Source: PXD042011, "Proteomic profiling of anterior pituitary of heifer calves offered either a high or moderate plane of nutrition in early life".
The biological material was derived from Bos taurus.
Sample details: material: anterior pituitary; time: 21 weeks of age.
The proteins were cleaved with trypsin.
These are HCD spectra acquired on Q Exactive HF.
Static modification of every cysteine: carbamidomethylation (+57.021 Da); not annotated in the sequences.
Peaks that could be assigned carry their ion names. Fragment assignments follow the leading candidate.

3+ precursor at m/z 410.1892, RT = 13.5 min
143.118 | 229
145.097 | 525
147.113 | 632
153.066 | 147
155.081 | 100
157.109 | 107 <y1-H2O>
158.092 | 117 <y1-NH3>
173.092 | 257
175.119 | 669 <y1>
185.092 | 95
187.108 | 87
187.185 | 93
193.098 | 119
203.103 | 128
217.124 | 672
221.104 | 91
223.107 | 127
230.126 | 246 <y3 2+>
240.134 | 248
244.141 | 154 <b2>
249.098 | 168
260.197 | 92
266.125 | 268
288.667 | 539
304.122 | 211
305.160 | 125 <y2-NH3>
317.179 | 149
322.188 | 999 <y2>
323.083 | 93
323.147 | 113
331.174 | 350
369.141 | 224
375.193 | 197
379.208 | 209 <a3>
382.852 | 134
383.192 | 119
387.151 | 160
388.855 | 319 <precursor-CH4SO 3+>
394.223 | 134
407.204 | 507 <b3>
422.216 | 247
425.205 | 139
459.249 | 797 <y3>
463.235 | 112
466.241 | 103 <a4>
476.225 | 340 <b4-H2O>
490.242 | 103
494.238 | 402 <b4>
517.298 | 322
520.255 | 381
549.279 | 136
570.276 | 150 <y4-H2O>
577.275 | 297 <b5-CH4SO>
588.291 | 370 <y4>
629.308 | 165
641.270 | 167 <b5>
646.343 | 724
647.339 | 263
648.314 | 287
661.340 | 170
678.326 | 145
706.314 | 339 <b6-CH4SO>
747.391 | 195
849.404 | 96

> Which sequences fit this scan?
RSYSM[+15.9949]EHFR
Match probability: 99%
Other contenders: none in contention

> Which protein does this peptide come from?
Pro-opiomelanocortin (POMC, P01190), residues 131 to 139.

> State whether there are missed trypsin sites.
1 left uncut: after R1.

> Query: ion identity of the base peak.
m/z 322.188 is y2: the last 2 residues (FR), charge 1+.

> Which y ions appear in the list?
y1, y2, y3 and y4.